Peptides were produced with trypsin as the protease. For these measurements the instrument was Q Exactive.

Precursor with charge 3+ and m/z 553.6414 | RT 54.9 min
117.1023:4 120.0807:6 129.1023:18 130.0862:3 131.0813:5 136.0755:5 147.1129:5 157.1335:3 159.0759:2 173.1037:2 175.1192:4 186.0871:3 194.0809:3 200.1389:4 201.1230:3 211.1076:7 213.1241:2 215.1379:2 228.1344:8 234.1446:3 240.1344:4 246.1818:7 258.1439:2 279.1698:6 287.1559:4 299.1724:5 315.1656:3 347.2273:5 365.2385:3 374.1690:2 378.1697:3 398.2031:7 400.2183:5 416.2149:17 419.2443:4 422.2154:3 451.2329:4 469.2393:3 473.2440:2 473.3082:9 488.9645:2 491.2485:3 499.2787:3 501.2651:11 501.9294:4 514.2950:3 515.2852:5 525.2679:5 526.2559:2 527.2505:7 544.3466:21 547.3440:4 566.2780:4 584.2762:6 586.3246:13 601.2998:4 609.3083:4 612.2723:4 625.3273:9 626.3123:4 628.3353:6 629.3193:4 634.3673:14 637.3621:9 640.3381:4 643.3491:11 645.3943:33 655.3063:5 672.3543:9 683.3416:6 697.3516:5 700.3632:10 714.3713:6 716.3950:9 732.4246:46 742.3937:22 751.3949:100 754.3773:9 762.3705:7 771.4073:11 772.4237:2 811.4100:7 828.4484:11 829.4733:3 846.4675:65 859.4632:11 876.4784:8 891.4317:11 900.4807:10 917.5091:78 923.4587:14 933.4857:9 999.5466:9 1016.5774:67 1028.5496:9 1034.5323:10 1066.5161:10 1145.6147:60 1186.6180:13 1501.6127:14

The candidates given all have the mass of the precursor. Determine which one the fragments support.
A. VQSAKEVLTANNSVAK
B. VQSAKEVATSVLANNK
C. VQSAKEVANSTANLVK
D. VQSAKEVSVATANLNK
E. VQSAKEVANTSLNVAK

Chosen: C (VQSAKEVANSTANLVK).

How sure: 99%
Peak identities:
mz,ion
147.1129,y1
246.1818,y2
473.3082,y4
544.3466,y5
645.3943,y6
732.4246,y7
846.4675,y8
917.5091,y9
1016.5774,y10
1145.6147,y11
637.3621,y12^2
716.3950,y14^2
228.1344,b2
315.1656,b3
514.2950,b5
643.3491,b6
1186.6180,b12
129.1023,y1-H2O
130.0862,y1-NH3
828.4484,y8-H2O
900.4807,y9-NH3
999.5466,y10-NH3
771.4073,y15-H2O^2
211.1076,b2-NH3
625.3273,b6-H2O
626.3123,b6-NH3
200.1389,a2
131.0813,internal SA-CO
159.0759,internal SA
186.0871,internal AN
240.1344,internal KE-H2O
258.1439,internal KE
299.1724,internal ANL
374.1690,internal ANST
400.2183,internal TANL
416.2149,internal SAKE